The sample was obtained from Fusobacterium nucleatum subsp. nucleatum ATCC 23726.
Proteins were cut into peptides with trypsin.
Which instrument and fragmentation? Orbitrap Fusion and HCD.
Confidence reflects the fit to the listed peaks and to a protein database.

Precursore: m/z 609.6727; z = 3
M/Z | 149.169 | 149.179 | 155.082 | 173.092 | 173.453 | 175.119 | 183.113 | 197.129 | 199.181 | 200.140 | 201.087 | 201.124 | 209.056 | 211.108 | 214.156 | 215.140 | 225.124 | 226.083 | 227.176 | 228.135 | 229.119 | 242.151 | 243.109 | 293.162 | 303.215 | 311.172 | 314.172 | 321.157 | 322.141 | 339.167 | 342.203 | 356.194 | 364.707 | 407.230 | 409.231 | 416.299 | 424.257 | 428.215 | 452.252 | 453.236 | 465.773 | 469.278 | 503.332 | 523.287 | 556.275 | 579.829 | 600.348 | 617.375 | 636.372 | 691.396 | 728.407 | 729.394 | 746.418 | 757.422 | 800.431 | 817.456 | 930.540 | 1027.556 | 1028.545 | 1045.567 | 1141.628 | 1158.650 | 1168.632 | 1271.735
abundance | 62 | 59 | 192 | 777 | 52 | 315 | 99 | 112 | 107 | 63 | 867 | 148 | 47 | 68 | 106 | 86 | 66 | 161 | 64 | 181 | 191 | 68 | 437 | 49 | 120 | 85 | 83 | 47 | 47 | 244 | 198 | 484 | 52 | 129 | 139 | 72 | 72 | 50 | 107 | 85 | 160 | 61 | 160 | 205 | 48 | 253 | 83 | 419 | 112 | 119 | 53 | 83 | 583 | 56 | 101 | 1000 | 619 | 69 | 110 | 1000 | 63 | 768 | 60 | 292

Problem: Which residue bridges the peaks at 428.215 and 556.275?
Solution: With a residue mass of 128.059, glutamine (Q) matches the gap of 128.060.

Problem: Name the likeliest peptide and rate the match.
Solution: AELNQLLDLAENSIKR
Probability: 98%

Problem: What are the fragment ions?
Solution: y7 = 817.46, y9 = 1045.57, b2 = 201.09, a2 = 173.09, y10 = 1158.65, y8 = 930.54, y6 = 746.42, LNQ internal = 356.19, NQ internal = 243.11, y5 = 617.38, y1 = 175.12, y11 = 1271.74, y10(2+) = 579.83, y9(2+) = 523.29, LLD internal = 342.20, LD internal = 229.12, LN internal = 228.14, y8(2+) = 465.77, y4 = 503.33, SI internal = 201.12, y7(2+) = 409.23, y2 = 303.22, y12-18(2+) = 691.40, y11(2+) = 636.37, y9-17 = 1028.55, LL-28 internal = 199.18, QL-28 internal = 214.16, y7-17 = 800.43, SI-18 internal = 183.11, b3 = 314.17, y6-17 = 729.39, y5-17 = 600.35, y3 = 416.30, y9-18 = 1027.56, QL internal = 242.15, LL internal = 227.18, y3-17(2+) = 200.14, y10-17 = 1141.63, LNQL internal = 469.28, y13(2+) = 757.42, y6-18 = 728.41, y6-18(2+) = 364.71, b4 = 428.22, b5 = 556.28